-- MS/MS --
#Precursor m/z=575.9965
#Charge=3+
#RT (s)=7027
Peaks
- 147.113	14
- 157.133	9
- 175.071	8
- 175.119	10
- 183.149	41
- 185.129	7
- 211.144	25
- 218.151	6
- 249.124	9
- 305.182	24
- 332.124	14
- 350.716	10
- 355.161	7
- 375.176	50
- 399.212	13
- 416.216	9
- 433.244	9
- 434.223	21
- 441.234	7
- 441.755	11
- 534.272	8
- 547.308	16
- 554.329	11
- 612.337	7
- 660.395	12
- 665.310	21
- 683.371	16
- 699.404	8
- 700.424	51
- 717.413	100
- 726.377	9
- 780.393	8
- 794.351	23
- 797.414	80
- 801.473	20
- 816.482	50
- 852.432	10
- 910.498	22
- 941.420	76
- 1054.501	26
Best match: APK(cam)TVENIVGLIEGTK - likely
Precursor neutral mass: 1724.968 Da
Annotated peaks:
y7 717.413
b7 797.414
y8 816.482
y3 305.182
b8 910.498
y4 434.223
b6 683.371
y5 547.308
y1 147.113
b7^2 399.212
y6 660.395
b5 554.329
int PK(cam)TVEN 726.377
y4-H2O 416.216
y7-H2O 699.404
b7-NH3 780.393
int PK(cam)TVE 612.337

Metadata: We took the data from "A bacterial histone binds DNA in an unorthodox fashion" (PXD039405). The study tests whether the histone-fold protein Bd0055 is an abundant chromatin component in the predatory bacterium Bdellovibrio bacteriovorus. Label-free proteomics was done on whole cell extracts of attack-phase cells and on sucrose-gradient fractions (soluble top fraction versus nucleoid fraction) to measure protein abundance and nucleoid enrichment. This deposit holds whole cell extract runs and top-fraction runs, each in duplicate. Whole cell extracts or sucrose-gradient fractions digested with LysC/trypsin (iST PreOmics kit); nano-LC C18 with DMSO/formic acid gradients; data-dependent positive mode on Q Exactive (HCD) or LTQ Orbitrap Velos (CID); MaxQuant label-free quantification. The enzyme used for digestion was trypsin. These are HCD spectra.